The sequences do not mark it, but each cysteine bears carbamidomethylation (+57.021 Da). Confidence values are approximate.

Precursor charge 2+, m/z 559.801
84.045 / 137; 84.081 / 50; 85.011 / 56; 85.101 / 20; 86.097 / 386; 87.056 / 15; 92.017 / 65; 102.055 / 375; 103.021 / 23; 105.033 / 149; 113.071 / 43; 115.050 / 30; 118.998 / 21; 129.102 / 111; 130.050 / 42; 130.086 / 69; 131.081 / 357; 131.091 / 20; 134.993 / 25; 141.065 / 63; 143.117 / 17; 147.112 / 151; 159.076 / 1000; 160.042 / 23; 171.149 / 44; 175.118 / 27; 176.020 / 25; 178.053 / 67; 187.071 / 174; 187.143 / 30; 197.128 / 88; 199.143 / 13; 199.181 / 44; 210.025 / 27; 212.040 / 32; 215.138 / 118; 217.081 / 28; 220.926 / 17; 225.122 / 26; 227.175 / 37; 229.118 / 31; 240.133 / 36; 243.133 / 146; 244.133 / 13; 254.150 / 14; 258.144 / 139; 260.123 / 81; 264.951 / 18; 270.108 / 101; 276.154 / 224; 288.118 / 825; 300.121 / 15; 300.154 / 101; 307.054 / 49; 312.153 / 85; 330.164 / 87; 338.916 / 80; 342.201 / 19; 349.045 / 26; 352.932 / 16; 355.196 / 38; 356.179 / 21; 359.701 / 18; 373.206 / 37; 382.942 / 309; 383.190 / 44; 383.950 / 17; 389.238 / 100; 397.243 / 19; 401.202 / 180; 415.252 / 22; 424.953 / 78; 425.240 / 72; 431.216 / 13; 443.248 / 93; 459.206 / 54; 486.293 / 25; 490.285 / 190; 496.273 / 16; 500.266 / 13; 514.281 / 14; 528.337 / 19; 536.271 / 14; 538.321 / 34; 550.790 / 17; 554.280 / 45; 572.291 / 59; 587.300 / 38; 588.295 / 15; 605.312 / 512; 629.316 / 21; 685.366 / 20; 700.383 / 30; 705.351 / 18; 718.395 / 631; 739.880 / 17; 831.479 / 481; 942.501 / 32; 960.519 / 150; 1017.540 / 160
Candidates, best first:
#1 TGELIDTIEK, probability 0.99
Modifications: none; Chemical formula: C48H83N11O19; Calculated monoisotopic mass: 1117.5867 Da; Explained intensity: 81%; Bonds covered: 9 of 9; Measured neutral mass: 1117.587 Da; Residues the ladder does not order: none
Peak identities:
- 84.045: E-H2O immonium
- 84.081: K-NH3 immonium
- 86.097: L/I immonium
- 102.055: E immonium
- 129.102: y_1-H2O
- 130.086: y_1-NH3
- 131.081: a_2
- 131.091: y_1-NH3 M+1
- 141.065: b_2-H2O
- 147.112: y_1
- 159.076: b_2
- 187.071: int. GE
- 187.143: int. TI-CO
- 197.128: int. TI-H2O
- 199.181: int. LI-CO
- 215.138: int. TI
- 217.081: int. DT
- 225.122: int. EL-H2O
- 227.175: int. LI
- 229.118: int. ID
- 243.133: int. EL
- 258.144: y_2-H2O
- 260.123: a_3
- 270.108: b_3-H2O
- 276.154: y_2
- 288.118: b_3
- 300.154: int. GEL
- 312.153: int. IDT-H2O
- 330.164: int. IDT
- 342.201: int. LID
- 359.701: y_6 2+
- 373.206: a_4
- 383.190: b_4-H2O
- 389.238: y_3
- 401.202: b_4
- 443.248: int. LIDT
- 459.206: int. DTIE
- 486.293: a_5
- 490.285: y_4
- 496.273: b_5-H2O
- 500.266: y_9-H2O 2+
- 514.281: b_5
- 550.790: prec-H2O 2+
- 587.300: y_5-H2O
- 605.312: y_5
- 629.316: b_6
- 700.383: y_6-H2O
- 718.395: y_6
- 831.479: y_7
- 960.519: y_8
- 1017.540: y_9

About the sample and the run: Sample: Arabidopsis thaliana. Protease: trypsin. Recorded on Q Exactive.